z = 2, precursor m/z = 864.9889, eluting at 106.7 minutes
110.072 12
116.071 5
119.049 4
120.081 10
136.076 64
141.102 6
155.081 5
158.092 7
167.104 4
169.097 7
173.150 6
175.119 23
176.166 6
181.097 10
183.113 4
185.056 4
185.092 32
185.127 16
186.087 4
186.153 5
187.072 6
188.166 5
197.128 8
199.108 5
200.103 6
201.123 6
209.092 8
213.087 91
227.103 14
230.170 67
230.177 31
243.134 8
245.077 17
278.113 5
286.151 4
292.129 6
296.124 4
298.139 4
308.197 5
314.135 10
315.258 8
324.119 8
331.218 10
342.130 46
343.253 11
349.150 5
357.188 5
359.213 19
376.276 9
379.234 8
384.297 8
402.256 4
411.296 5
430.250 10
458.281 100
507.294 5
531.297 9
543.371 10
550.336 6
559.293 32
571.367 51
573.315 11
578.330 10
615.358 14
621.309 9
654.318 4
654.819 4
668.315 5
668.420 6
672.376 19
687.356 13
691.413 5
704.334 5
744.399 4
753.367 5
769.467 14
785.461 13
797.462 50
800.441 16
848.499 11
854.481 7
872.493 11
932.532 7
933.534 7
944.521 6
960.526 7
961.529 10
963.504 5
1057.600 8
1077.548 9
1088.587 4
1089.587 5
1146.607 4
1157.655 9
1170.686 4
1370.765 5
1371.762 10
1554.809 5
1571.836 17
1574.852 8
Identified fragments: y1 +R 175.119, y6 615.358, y7 +E 744.399, y9 +SL 944.521, y10 +L 1057.600, y11 +I 1170.686, y13 +AE 1370.765, b1 +[TMT6plex]-E 359.213, b2 +A 430.250, b3 +E 559.293, b4 +I 672.376, b5 +L 785.461, b6 +S 872.493, y1-NH3 158.092, y2-NH3 286.151, y3-NH3 357.188, b6-H2O 854.481, a1 331.218, a2 402.256, a3 531.297, whole tag 230.170
Suggested sequence: [TMT6plex]-EAEILSLEGAIAQR
Posterior probability: 99%
Next best: nothing close
Mods: a TMT 6/10/11-plex tag on the N-terminus
Elemental formula: C72[13C]4H130N19[15N]O25
Matched intensity: 22%
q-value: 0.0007
Protein match: E3 ubiquitin-protein ligase TRIM56 (TRIM56, Q9BRZ2)
Species: Homo sapiens
Neutral mass: 1727.963 Da
Order not shown by the fragments: G9-Q13

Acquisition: Species of origin: Homo sapiens. Sample details: run type: fraction series; material: cells; fraction: 3. Cleavage enzyme: trypsin. Precursors were fragmented using HCD; instrument: Q Exactive HF.